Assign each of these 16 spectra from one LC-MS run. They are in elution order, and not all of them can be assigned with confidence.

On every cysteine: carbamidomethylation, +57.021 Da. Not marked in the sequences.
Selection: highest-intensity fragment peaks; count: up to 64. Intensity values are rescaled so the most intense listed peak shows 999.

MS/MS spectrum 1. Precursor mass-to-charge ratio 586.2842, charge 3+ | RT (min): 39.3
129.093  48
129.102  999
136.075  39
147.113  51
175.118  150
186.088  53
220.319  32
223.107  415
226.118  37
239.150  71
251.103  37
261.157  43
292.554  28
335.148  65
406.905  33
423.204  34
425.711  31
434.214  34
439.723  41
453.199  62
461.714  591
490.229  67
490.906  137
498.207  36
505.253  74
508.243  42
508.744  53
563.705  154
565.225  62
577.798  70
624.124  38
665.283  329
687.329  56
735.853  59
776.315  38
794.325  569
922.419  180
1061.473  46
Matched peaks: no assignments
Top hit: no confident match

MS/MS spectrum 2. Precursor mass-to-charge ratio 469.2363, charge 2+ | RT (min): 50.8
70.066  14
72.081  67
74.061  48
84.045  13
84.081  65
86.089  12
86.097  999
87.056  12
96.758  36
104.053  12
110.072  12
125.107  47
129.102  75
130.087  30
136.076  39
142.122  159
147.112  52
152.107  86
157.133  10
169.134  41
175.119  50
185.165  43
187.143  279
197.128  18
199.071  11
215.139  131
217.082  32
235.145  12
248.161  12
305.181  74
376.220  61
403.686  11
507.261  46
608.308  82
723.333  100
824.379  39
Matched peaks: 74.061: imm(T), 84.081: imm(K-NH3), 86.097: imm(L/I), 104.053: imm(M), 129.102: y1-H2O, 130.087: y1-NH3, 147.112: y1, 187.143: a2, 197.128: b2-H2O, 199.071: int. TD-H2O, 215.139: b2, 217.082: int. TD, 403.686: y7-H2O²⁺, 608.308: y5, 723.333: y6, 824.379: y7
Top hit: LTDDM[Oxidation]AKK (0.75)

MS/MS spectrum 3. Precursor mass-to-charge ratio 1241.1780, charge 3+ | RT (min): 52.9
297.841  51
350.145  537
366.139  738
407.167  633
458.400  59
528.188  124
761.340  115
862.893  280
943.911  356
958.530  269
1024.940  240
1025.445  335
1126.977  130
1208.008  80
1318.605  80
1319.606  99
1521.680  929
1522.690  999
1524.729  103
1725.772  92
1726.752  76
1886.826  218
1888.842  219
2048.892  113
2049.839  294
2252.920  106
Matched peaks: no assignments
Top hit: unassigned

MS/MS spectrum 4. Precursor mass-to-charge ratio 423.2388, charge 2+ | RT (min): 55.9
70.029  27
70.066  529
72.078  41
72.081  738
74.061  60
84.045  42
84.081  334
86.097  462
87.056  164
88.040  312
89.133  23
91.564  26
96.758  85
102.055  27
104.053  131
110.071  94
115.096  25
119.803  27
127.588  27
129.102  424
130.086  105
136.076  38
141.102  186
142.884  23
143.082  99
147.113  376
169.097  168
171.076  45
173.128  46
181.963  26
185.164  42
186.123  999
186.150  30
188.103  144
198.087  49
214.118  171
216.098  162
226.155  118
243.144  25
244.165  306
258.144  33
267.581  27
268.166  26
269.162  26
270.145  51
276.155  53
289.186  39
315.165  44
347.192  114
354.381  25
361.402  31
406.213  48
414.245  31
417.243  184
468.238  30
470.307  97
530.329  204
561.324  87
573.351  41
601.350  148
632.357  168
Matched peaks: 72.081: imm(V), 74.061: imm(T), 84.045: imm(E-H2O), 84.081: imm(K-NH3), 86.097: imm(L/I), 87.056: a1, 102.055: imm(E), 129.102: y1-H2O, 130.086: y1-NH3, 147.113: y1, 186.123: a2, 214.118: b2, 258.144: y2-H2O, 276.155: y2, 347.192: y3, 561.324: y5, 632.357: y6
Top hit: NVATLAEK (0.75)
Likely interfering peptide: NTVLGAAAK (2+), giving 216.098: b2, 289.186: y3, 315.165: b3, 417.243: y5, 530.329: y6

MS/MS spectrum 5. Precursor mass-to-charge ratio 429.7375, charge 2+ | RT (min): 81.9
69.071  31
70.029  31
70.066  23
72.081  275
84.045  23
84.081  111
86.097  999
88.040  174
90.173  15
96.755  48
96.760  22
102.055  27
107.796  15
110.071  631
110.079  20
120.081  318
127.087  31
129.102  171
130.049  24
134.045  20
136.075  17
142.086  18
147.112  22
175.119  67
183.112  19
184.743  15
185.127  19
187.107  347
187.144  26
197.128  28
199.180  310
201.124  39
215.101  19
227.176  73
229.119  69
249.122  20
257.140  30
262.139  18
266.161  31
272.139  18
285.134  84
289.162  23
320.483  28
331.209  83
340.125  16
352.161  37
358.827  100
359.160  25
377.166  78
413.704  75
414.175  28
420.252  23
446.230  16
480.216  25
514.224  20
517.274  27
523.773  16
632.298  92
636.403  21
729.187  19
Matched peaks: no assignments
Top hit: no reliable match

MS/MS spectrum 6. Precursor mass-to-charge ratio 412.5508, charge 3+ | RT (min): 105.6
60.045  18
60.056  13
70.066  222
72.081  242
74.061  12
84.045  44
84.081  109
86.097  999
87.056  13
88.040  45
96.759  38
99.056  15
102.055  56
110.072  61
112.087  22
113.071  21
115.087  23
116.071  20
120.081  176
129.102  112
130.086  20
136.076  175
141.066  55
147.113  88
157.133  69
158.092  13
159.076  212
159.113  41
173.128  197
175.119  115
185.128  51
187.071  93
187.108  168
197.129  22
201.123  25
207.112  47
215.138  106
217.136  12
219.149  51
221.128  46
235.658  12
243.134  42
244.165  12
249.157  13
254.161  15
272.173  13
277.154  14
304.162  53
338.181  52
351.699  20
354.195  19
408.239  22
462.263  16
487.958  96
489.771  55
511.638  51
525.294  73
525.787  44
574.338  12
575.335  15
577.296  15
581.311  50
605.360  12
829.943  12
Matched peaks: 84.045: imm(E-H2O), 86.097: imm(L/I), 88.040: a1, 102.055: imm(E), 112.087: imm(R-NH3), 136.076: imm(Y), 158.092: y1-NH3, 159.076: a2, 175.119: y1, 187.071: b2, 249.157: int. YL-CO, 277.154: int. YL, 304.162: y2, 351.699: y5²⁺, 408.239: y6²⁺, 489.771: y7²⁺, 525.294: y8²⁺
Top hit: DAAYLLREER (0.90)
PTMs: none

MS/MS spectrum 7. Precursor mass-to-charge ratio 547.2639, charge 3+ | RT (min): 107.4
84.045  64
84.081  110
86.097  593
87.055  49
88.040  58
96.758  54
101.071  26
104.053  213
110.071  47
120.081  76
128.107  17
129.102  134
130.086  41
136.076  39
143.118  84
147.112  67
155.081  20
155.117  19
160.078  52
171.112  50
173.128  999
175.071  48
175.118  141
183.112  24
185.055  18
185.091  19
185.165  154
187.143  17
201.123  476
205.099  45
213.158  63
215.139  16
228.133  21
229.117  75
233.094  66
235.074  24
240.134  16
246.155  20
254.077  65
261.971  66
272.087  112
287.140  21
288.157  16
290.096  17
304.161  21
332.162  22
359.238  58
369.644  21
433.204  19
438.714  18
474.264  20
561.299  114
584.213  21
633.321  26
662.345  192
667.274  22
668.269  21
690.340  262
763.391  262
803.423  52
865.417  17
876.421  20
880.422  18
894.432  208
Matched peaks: no assignments
Top hit: no reliable match
A peptide near this m/z would explain some peaks: SIMTTSDIAR (2+), giving 175.118: y1, 201.123: b2, 246.155: y2, 332.162: b3, 359.238: y3, 474.264: y4, 561.299: y5, 662.345: y6, 763.391: y7, 894.432: y8

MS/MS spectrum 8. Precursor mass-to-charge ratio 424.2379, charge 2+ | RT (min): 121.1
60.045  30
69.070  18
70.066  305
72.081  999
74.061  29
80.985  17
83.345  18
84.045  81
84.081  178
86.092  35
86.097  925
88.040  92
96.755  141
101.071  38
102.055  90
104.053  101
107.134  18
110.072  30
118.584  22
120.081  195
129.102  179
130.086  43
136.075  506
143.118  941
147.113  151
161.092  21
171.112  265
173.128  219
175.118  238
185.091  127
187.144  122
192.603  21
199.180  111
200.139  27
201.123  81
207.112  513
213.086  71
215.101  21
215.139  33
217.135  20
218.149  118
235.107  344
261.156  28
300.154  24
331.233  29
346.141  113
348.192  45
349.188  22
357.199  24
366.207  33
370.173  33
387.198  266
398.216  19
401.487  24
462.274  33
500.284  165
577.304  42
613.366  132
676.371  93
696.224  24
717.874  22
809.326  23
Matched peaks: 70.066: imm(P), 86.097: imm(L/I), 88.040: imm(D), 136.075: imm(Y), 175.118: y1, 207.112: a2, 235.107: b2, 348.192: b3, 370.173: y3-NH3, 387.198: y3, 500.284: y4, 613.366: y5
Top hit: AYLLPDR (0.45)

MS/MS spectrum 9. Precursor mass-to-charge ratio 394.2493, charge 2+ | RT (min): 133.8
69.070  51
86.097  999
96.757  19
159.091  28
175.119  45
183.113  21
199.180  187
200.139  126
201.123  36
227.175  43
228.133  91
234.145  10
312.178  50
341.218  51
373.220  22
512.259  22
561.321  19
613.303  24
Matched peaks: no assignments
Top hit: unassigned

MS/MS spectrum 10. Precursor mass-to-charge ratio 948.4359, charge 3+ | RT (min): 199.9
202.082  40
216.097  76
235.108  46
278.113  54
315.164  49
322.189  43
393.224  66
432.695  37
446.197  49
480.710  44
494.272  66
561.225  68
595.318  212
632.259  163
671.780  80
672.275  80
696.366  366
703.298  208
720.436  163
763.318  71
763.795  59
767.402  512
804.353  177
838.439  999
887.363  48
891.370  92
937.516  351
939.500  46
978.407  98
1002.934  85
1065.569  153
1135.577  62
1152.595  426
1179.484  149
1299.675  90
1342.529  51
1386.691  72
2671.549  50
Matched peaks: no assignments
Top hit: unknown

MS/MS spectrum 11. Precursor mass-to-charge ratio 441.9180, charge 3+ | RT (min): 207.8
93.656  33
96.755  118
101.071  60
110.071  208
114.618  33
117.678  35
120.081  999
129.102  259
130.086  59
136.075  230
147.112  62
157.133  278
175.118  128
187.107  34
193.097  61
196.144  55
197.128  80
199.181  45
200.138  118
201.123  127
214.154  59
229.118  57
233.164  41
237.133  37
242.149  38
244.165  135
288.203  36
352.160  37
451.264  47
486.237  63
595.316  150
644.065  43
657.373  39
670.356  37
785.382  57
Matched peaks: no assignments
Top hit: unidentified

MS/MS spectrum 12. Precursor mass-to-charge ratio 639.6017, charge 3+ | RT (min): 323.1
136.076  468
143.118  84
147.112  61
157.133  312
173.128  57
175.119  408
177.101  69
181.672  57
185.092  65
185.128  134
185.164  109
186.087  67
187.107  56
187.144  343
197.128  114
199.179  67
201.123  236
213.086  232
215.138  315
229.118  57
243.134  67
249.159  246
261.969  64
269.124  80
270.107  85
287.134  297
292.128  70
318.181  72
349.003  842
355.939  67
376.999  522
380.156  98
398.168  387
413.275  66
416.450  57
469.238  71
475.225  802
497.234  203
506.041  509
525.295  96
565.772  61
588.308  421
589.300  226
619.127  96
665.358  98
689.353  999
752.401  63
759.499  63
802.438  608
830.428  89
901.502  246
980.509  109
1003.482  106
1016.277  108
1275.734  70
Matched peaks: no assignments
Top hit: no reliable match

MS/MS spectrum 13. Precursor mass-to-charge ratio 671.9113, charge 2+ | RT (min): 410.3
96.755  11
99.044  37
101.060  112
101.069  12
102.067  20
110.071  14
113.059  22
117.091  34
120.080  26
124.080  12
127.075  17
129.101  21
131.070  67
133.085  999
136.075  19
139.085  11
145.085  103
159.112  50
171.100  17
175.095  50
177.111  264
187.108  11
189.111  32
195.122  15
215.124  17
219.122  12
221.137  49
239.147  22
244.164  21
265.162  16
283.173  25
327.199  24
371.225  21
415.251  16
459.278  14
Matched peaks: no assignments
Top hit: unidentified

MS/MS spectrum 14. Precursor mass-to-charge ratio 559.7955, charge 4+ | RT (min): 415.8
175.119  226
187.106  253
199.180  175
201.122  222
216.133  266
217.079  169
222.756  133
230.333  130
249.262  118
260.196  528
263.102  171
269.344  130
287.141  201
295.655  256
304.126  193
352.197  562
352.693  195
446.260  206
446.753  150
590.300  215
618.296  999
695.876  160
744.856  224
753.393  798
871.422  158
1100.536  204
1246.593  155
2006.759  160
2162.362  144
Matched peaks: 260.196: y2, 590.300: a5, 618.296: b5, 695.876: y11²⁺, 744.856: b12²⁺, 753.393: y12²⁺
Top hit: SNRPYIDEIREDLEVFIK (0.90)
PTMs: none
Source protein: Protein kinase domain-containing protein (TRIADDRAFT_56774, B3RWJ7)

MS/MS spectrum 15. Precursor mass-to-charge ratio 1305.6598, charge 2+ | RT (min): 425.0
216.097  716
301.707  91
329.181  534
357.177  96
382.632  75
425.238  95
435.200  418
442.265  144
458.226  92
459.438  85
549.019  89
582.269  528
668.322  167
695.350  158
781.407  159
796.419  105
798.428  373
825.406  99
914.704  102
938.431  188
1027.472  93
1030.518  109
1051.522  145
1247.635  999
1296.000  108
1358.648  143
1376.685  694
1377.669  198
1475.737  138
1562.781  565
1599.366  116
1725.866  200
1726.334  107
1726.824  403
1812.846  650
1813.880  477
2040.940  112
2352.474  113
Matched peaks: no assignments
Top hit: unassigned

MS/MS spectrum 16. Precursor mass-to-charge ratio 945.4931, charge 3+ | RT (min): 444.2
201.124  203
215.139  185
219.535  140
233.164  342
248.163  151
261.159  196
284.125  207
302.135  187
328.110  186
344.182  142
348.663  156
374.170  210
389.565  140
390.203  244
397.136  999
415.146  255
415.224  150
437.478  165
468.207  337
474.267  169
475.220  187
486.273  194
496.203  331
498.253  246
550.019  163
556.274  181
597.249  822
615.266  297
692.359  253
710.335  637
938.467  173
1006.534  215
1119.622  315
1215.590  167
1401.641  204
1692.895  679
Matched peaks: 201.124: int. VT, 215.139: int. TI, 248.163: y2, 284.125: int. DSV-H2O, 302.135: int. DSV, 328.110: b3, 344.182: int. TIE, 374.170: int. PFE, 397.136: b4-H2O, 415.146: b4, 475.220: int. PFET, 496.203: b5-H2O, 597.249: b6-H2O, 615.266: b6, 710.335: b7-H2O, 1006.534: y9, 1119.622: y10, 1692.895: y15
Top hit: [Gln->pyro-Glu]-QTDSVTIETAIPFETVINTVTTELTK (0.90)
PTMs: cyclisation to pyroglutamate on the N-terminus
Source protein: Trafficking protein particle complex subunit 11 (TRIADDRAFT_30200, B3S6B6)

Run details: Sample: Trichoplax sp. H2. Sample details: material: whole animals. Enzymatic digestion was performed using trypsin. For these measurements the instrument was Q Exactive and fragmentation was done by HCD.